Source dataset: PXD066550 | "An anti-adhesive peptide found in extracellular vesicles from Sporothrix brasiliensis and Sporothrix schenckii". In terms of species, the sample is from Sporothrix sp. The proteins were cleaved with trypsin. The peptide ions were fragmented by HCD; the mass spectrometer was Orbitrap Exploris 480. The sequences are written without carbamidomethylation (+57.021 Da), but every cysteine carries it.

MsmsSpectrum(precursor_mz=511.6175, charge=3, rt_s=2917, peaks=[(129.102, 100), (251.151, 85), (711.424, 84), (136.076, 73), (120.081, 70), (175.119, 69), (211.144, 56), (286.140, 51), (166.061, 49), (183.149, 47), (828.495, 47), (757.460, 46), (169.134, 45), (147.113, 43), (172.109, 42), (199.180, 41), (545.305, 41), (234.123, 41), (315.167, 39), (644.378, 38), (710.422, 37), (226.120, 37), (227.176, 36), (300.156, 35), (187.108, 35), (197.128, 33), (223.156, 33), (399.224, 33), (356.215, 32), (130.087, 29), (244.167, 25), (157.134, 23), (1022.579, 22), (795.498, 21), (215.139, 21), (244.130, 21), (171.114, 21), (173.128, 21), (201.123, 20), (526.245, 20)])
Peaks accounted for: {"y1": 175.119, "y5": 545.305, "y6": 644.378, "y7": 757.460, "y8": 828.495, "y10": 1022.579, "b2": 251.151, "a2": 223.156, "GIE internal": 300.156, "PYGHA internal": 526.245, "imm. Y": 136.076}
Proposed sequence: LHPYGHALVAGIER
Conf.: almost certain
Calculated monoisotopic mass: 1531.8259 Da
Matched intensity: 31%
Cleavages seen: 7 of 13
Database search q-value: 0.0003
Residues the ladder does not order: L1-H2, P3-Y4, G5-H6, A10-E13